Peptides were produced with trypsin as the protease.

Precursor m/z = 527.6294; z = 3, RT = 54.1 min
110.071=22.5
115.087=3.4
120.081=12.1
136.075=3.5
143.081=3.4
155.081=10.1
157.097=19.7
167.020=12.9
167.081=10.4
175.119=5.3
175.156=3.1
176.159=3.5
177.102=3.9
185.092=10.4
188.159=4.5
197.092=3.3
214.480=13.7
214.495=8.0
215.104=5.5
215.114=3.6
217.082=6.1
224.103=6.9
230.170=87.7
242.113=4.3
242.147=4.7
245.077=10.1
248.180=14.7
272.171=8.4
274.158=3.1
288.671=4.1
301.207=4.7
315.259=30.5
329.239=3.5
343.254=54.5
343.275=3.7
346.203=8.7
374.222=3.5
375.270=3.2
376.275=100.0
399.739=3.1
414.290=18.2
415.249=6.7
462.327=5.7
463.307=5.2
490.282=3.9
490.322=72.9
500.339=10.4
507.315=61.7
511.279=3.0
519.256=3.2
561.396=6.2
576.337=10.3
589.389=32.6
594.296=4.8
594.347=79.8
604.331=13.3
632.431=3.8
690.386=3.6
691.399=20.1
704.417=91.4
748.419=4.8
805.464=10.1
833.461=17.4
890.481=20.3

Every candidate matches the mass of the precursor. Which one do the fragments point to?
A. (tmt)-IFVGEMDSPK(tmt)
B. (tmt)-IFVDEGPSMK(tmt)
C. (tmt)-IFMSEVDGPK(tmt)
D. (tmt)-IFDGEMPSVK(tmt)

Option B, (tmt)-IFVDEGPSMK(tmt). In terms of matched b and y ions, the counts are 4 for A, 12 for B, 3 for C and 3 for D.

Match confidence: 0.99
Peaks accounted for:
* 120.081 = immonium F
* 155.081 = internal-GP
* 157.097 = internal-PS-CO
* 167.081 = internal-PS-H2O
* 185.092 = internal-PS
* 215.104 = internal-VD
* 217.082 = internal-DE-CO
* 224.103 = internal-GPS-H2O
* 230.170 = tag ion
* 242.113 = internal-GPS
* 245.077 = internal-DE
* 288.671 = y3-H2O 2+
* 315.259 = a1
* 343.254 = b1
* 346.203 = y4 2+
* 376.275 = y1
* 462.327 = a2
* 490.322 = b2
* 507.315 = y2
* 561.396 = a3
* 576.337 = y3-H2O
* 589.389 = b3
* 594.347 = y3
* 691.399 = y4
* 704.417 = b4
* 748.419 = y5
* 805.464 = a5
* 833.461 = b5
* 890.481 = b6